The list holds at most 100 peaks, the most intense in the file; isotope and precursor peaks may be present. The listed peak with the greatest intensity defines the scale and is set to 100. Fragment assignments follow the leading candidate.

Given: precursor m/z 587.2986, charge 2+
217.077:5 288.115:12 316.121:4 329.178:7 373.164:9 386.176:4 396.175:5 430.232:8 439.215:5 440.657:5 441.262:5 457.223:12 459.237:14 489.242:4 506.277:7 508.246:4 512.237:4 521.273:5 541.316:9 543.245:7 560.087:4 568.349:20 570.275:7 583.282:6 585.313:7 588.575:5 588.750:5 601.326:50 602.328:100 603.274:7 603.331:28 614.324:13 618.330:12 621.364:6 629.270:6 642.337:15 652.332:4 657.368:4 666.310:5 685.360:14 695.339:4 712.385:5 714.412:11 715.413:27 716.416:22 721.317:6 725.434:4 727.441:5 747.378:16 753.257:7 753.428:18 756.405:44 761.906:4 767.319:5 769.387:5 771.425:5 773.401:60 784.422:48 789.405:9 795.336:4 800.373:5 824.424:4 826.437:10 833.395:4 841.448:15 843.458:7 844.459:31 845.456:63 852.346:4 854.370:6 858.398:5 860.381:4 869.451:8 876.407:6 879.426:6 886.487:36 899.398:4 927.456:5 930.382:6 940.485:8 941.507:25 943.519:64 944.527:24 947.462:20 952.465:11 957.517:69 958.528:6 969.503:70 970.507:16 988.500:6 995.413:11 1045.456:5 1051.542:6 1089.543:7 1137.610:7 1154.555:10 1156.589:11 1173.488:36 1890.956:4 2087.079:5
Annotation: 489.24 (y4), 773.40 (y7), 886.49 (y8), 957.52 (y9), 217.08 (b2), 288.12 (b3), 614.32 (b6), 685.36 (b7), 784.42 (b8), 841.45 (b9), 969.50 (b10), 316.12 (y2-17), 543.25 (y5-17), 869.45 (y8-17), 940.49 (y9-17), 824.42 (b9-17), 952.47 (b10-17), 657.37 (a7), 941.51 (a10), 958.53 (y9 M+1), 970.51 (b10 M+1)
Candidates, best first:
- SEALGRAVGQW (confident, 99%)
Mods: none
Molecular formula: C51H80N16O16
Precursor mass error: -9.5 ppm
Backbone bonds with an ion: 8 of 10
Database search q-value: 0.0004
Protein: GH3 domain-containing protein (GHDC, Q8N2G8)
Position in protein: 403-413
Taxon: Homo sapiens
Precursor neutral mass: 1172.583 Da
Another precursor seems to contribute: EVVELPVTER (2+), giving 457.22 (b4), 601.33 (y5), 714.41 (y6), 843.46 (y7)

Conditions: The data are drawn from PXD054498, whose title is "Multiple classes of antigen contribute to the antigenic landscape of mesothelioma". The sample was sourced from Homo sapiens. Conditions of this sample: material: pleural effusion cells; clinical group: epithelioid malignant pleural mesothelioma; extract: HLA class I peptides (W6/32 immunoprecipitation). Keep in mind that nobody digested this sample with a protease before measuring it. Which instrument? Bruker Daltonics timsTOF series.